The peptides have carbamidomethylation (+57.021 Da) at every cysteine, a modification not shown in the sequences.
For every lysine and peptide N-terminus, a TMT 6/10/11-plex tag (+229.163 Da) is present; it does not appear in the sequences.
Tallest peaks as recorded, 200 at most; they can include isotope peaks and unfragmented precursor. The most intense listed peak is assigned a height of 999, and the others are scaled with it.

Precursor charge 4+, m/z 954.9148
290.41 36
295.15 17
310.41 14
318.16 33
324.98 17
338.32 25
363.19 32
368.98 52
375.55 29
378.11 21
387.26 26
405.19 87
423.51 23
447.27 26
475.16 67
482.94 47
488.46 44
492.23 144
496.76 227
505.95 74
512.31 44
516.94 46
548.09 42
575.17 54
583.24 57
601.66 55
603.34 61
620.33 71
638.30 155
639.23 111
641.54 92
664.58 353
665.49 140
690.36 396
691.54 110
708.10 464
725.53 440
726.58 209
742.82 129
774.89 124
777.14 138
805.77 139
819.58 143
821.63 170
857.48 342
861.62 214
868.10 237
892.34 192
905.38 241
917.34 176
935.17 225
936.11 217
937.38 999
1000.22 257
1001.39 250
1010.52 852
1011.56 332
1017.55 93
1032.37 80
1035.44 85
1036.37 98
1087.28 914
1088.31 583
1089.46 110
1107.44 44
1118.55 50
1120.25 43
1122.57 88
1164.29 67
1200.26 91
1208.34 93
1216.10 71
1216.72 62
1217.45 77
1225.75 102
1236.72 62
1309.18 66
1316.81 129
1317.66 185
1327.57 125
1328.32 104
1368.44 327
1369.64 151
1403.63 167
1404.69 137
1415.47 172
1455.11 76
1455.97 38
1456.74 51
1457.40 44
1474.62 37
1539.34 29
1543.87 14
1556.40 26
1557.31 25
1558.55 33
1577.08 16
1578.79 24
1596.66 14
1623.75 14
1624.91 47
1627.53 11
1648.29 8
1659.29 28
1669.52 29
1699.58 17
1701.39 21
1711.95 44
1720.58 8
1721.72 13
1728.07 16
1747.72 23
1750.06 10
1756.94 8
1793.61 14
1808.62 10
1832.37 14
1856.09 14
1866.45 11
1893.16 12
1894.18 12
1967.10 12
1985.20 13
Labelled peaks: 1000.22 y8; 1087.28 y9; 1200.26 y10; 1368.44 y12; 1556.40 y14; 1669.52 y15; 475.16 b3; 638.30 b4; 725.53 b5; 1010.52 b8; 1107.44 b9; 1327.57 b11; 664.58 b11++; 708.10 b12++; 1309.18 b24++; 575.17 y5-H3PO4; 620.33 b4-H2O; 905.38 b7-H2O; 1216.10 b22-H2O++; 447.27 a3; 726.58 b5 13C; 1011.56 b8 13C; 1088.31 y9 13C; 1557.31 y14 13C
Interpretation: GSTYSPTSPGYSPTSPTYSLTSPAISPDDS[Phospho]DEEN
Reliability: medium, 80%
Alternative assignments: GSTYSPTSPGYSPTSPTYSLTSPAIS[Phospho]PDDSDEEN, very low, 20%
The peaks do not settle the modification site.
Organism: Homo sapiens

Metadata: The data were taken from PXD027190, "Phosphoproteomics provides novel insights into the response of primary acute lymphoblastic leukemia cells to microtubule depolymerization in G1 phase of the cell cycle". In terms of species, the sample is from Homo sapiens. The sample: strain: ALL-5 primary acute lymphoblastic leukemia cells; material: cells (G1 phase, elutriated); health: acute lymphoblastic leukemia; medium: Iscove's Modified Dulbecco's Medium with supplements; extract: phosphopeptide enriched (TiO2 and Fe-NTA). Enzyme: trypsin. Spectra were acquired on Orbitrap Fusion Lumos. The fragment scans are low resolution (about ±0.5 m/z).